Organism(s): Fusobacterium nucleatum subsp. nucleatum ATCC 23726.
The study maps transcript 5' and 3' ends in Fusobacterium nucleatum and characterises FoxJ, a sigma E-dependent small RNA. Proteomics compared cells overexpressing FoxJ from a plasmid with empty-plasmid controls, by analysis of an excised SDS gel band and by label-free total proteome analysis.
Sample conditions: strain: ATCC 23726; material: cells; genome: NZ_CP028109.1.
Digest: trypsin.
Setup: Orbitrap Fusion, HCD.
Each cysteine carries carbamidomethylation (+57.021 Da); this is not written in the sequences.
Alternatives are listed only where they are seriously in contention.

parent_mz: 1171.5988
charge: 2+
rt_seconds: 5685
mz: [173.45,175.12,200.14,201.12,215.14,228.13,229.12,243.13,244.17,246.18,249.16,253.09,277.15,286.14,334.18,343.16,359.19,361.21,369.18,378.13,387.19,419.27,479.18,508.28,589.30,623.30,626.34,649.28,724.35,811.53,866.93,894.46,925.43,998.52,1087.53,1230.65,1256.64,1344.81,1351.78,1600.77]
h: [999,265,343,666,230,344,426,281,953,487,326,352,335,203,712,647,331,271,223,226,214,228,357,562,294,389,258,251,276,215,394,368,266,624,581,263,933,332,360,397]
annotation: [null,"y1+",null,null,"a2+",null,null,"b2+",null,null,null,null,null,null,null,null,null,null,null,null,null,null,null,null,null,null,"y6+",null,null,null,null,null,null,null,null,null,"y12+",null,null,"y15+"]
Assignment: LEVGMIVTNEPGAYIEGSHGIR (0.60); else other (0.40)